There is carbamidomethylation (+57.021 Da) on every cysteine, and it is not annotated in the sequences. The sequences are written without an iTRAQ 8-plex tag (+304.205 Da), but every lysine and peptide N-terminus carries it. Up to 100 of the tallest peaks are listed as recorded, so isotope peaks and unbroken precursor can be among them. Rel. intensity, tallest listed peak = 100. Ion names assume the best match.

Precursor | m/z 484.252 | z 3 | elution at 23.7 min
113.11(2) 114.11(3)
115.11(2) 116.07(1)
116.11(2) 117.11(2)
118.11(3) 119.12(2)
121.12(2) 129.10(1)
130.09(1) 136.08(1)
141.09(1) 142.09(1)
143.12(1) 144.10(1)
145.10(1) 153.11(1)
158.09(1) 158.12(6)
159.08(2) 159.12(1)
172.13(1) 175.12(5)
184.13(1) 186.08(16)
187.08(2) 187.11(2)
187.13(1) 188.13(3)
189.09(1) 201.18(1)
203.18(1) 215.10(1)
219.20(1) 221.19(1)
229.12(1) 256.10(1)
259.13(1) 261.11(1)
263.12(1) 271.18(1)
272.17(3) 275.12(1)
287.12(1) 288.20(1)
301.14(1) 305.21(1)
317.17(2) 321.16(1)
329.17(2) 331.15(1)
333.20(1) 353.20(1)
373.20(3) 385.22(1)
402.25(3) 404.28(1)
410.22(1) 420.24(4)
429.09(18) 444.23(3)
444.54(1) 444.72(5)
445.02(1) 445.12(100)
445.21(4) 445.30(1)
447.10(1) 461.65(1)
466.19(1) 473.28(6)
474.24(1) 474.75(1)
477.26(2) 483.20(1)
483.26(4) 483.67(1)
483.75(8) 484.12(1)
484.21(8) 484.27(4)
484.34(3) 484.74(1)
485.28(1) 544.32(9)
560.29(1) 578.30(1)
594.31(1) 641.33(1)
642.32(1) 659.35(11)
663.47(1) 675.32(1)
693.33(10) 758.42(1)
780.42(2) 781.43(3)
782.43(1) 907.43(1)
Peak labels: 113.11 is reporter ion, 114.11 is reporter ion, 115.11 is reporter ion, 116.11 is reporter ion, 117.11 is reporter ion, 118.11 is reporter ion, 119.12 is reporter ion, 121.12 is reporter ion, 158.09 is y1-NH3, 175.12 is y1, 271.18 is y2-NH3, 288.20 is y2, 305.21 is whole tag, 385.22 is y3-NH3, 402.25 is y3, 420.24 is b1, 473.28 is y4, 477.26 is b2, 544.32 is y5, 560.29 is b3-H2O, 578.30 is b3, 641.33 is y6-H2O, 642.32 is y6-NH3, 659.35 is y6, 693.33 is b4, 758.42 is y7, 907.43 is b6
Rank 1: N[+0.9840]GTDVDAANLR, 0.99
Monoisotopic mass: 1449.7366 Da
Backbone bonds with an ion: 10 of 10
Observed mass: 1449.734 Da
Residues the ladder does not order: none

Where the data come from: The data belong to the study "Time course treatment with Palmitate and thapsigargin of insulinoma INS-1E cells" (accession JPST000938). The sample under study is from Rattus rattus. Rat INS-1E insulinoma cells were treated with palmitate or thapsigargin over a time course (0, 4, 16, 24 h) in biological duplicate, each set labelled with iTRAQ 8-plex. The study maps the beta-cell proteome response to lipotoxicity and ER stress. Digestion protease: trypsin. The mass spectrometer used was LTQ Orbitrap Velos, with HCD as the fragmentation method.